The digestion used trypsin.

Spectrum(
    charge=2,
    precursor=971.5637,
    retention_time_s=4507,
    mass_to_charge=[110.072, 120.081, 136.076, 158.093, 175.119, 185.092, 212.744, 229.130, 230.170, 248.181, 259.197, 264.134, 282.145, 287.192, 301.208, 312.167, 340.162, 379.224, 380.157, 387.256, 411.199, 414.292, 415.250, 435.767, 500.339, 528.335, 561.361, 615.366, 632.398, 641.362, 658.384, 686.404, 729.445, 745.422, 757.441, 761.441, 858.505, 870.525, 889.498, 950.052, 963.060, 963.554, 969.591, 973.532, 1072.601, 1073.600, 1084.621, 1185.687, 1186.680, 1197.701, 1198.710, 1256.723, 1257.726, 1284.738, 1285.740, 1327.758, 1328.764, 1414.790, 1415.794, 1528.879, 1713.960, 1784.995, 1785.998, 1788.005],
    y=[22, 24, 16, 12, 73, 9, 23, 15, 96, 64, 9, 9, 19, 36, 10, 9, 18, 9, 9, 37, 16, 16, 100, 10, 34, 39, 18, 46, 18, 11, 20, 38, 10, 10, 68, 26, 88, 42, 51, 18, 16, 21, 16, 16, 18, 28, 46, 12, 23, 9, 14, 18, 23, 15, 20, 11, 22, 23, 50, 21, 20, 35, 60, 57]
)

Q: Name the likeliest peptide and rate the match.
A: [TMT6plex]-GQISAAIVDLSPTTIAR (99%)

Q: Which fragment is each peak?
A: 158.09 [y1-NH3], 175.12 [y1], 185.09 [internal-SP], 229.13 [y2-NH3], 230.17 [tag ion], 259.20 [a1], 287.19 [b1], 387.26 [a2], 415.25 [b2], 500.34 [a3], 528.34 [b3], 615.37 [b4], 641.36 [y6-NH3], 658.38 [y6], 686.40 [b5], 729.45 [a6], 745.42 [y7], 757.44 [b6], 858.51 [y8], 870.53 [b7], 969.59 [b8], 973.53 [y9], 1072.60 [y10], 1084.62 [b9], 1185.69 [y11], 1197.70 [b10], 1256.72 [y12], 1257.73 [y12 iso1], 1284.74 [b11], 1285.74 [b11 iso1], 1327.76 [y13], 1414.79 [y14]

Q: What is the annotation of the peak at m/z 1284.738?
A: m/z 1284.738 is assigned as b11, that is, the first 11 residues (GQISAAIVDLS), charge 1+.

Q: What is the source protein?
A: Phycocyanobilin:ferredoxin oxidoreductase (pcyA, Q8KPS9), residues 109 to 125; number of other genes with the same peptide: 1.

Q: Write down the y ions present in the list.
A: y1, y6, y7, y8, y9, y10, y11, y12, y13 and y14.

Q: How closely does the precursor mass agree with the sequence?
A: The calculated m/z comes out at 971.5622, for an error of +1.6 ppm.